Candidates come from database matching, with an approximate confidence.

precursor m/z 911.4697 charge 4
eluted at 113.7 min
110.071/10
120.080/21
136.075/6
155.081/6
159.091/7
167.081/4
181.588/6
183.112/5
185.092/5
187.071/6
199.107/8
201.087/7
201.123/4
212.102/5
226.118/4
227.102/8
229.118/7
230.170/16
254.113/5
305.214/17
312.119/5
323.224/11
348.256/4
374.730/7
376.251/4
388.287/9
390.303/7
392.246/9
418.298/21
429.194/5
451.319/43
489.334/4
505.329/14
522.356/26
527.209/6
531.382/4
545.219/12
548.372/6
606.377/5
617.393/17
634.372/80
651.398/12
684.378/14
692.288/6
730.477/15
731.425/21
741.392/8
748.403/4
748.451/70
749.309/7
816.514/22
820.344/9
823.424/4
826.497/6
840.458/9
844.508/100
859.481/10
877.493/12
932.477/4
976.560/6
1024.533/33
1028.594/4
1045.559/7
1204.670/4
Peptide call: (+304.21)-SLEPLPSSGTDFGALGEEAEFVEVEPEAK(+304.21) (confidence 0.90)
PTMs: a TMTpro tag on the N-terminus and a TMTpro tag on K29
Elemental formula: C150[13C]14H254N32[15N]4O56
Theoretical neutral mass: 3641.8485 Da
Precursor mass error: +0.3 ppm
Share of listed intensity explained: 66%
Cleavages seen: 13 of 28
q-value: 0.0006
Taxon: Mus musculus
Measured neutral mass: 3641.850 Da
Annotated peaks:
* 120.080 = Imm-F
* 167.081 = int PS-H2O
* 185.092 = int PS
* 187.071 = int GE
* 199.107 = int EP-CO
* 201.087 = int EA
* 201.123 = int VE-CO
* 227.102 = int EP
* 229.118 = int VE
* 305.214 = whole tag
* 374.730 = y4++
* 392.246 = b1
* 429.194 = int LGEE
* 451.319 = y1
* 505.329 = b2
* 522.356 = y2
* 545.219 = int PSSGTD
* 606.377 = a3
* 634.372 = b3
* 651.398 = y3
* 731.425 = b4
* 748.451 = y4
* 816.514 = a5
* 826.497 = b5-H2O
* 844.508 = b5
* 859.481 = y5-H2O
* 877.493 = y5
* 976.560 = y6
* 1028.594 = b7
* 1204.670 = y8

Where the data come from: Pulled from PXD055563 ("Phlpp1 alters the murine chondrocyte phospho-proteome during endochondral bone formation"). Sample organism: Mus musculus. Conditions of this sample: material: chondrocytes; extract: total protein (unenriched); fraction: 03. Proteins were cut into peptides with trypsin. Recorded on Orbitrap Fusion Lumos.